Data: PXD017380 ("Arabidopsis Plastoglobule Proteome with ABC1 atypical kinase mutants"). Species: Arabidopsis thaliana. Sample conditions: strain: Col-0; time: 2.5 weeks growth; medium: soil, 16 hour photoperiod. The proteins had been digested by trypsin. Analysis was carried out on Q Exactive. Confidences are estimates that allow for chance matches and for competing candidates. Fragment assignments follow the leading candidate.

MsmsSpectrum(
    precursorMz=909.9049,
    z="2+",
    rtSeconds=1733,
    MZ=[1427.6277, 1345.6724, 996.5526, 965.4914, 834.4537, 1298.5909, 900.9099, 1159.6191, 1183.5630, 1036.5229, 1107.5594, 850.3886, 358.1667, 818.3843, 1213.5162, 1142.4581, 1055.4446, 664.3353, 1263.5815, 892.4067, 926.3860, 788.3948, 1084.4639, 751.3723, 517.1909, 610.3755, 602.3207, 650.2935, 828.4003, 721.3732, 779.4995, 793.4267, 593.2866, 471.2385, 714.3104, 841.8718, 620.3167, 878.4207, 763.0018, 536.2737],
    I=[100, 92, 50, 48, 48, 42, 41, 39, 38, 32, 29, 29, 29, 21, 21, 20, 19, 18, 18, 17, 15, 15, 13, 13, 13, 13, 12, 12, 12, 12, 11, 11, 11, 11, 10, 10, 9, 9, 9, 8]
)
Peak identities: internal PGHGIM = 593.2866 | b7 = 664.3353 | b14(2+) = 714.3104 | b8 = 721.3732 | b9 = 834.4537 | b17-NH3(2+) = 841.8718 | b17(2+) = 850.3886 | p-H2O(2+) = 900.9099 | b10 = 965.4914 | b11 = 1036.5229 | b12 = 1183.5630 | b13 = 1298.5909 | b14 = 1427.6277
Top hit: TIASPGHGIMAM[Oxidation]DESNAT (confident, 98%)
Modified residues: oxidation on M12
Monoisotopic mass: 1817.7924 Da
Precursor mass error: +1.6 ppm
Explained intensity: 45%
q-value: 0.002
Observed mass: 1817.795 Da
Specificity: one end was not made by the enzyme
Order not fixed by the main ion series: T1-H7, S15-A17